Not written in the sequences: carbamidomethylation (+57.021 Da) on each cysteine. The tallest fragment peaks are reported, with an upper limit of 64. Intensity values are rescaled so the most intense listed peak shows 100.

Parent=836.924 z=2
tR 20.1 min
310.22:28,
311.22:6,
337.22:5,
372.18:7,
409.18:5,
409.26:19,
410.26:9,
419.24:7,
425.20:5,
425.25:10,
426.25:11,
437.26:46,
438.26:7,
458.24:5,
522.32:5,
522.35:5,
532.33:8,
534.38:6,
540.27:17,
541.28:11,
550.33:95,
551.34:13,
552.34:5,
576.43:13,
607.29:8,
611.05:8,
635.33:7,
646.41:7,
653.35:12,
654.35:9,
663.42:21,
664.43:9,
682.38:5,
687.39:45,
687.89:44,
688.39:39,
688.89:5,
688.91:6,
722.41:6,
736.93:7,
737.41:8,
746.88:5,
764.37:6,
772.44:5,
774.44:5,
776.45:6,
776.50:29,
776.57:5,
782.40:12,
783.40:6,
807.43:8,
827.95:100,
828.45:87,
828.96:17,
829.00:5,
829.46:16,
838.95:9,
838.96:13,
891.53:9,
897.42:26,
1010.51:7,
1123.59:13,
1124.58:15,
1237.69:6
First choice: EAVHILLDEIDDYK 0.99
Chemical formula: C75H117N17O26; Source protein: Vacuolar morphogenesis protein 6 (VAM6, Q07468); Residues: 850-863; Observed mass: 1671.833 Da; Order taken from the database: Y13-K14
Peaks accounted for: 310.22: y2 | 425.25: y3 | 540.27: y4 | 653.35: y5 | 782.40: y6 | 897.42: y7 | 1010.51: y8 | 1123.59: y9 | 687.39: y11 2+ | 736.93: y12 2+ | 772.44: y13 2+ | 437.26: b4 | 550.33: b5 | 663.42: b6 | 776.50: b7 | 891.53: b8 | 764.37: y6-H2O | 419.24: b4-H2O | 532.33: b5-H2O | 646.41: b6-NH3 | 409.26: a4 | 827.95: parent-H2O 2+ | 438.26: b4 isotope | 551.34: b5 isotope | 664.43: b6 isotope | 783.40: y6 isotope

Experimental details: The sample derives from Saccharomyces cerevisiae. Experimental condition: strain: BY4741; material: isolated vacuoles; genotype: vps35 deletion; time: stationary phase. Proteolysis was carried out with trypsin. The fragment scans are low resolution (about ±0.5 m/z).